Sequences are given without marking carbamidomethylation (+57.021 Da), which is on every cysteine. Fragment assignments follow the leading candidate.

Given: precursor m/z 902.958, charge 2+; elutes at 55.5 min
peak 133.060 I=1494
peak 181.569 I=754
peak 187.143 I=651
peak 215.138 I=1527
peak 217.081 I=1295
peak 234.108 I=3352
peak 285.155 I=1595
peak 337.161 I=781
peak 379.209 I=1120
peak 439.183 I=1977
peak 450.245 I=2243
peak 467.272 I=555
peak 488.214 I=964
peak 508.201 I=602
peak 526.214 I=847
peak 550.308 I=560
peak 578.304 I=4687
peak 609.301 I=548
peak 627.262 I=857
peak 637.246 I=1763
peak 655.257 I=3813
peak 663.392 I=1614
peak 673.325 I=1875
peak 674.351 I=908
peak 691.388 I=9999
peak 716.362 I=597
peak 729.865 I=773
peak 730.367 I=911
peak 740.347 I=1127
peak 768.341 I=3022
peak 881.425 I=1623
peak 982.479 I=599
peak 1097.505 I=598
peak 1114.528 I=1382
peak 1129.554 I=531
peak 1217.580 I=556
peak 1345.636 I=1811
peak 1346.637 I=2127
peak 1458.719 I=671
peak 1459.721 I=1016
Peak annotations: y1 = 133.060, IT-CO internal = 187.143, IT internal = 215.138, y2-NH3 = 217.081, y2 = 234.108, QHA internal = 337.161, b3 = 379.209, PPED internal = 439.183, b4 = 450.245, PPEDS internal = 526.214, a5 = 550.308, b5 = 578.304, PPEDSE internal = 655.257, a6 = 663.392, b12^2 = 673.325, b6 = 691.388, b13^2 = 729.865, b13^2 iso1 = 730.367, y10-NH3 = 1097.505, y10 = 1114.528, b10 = 1129.554, b12 = 1345.636, b12 iso1 = 1346.637, b13 = 1458.719, b13 iso1 = 1459.721
Best hit: IQHAQIPPEDSEIITN
Confidence in the match: secure, 99%
Elemental formula: C78H125N21O28 | Matched intensity: 75% | Backbone bonds with an ion: 9 of 15 | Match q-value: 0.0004 | From protein: Syntaxin-binding protein 1 (STXBP1, P61764) | Residues: 427-442 | Protein's organism: Homo sapiens | Observed mass: 1803.901 Da | Termini: one end was not made by the enzyme

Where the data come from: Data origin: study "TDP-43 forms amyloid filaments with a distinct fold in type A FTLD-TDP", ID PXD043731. Material from Homo sapiens was analysed. Cleavage enzyme: chymotrypsin. Instrument used: Orbitrap Eclipse. Fragmentation used: HCD.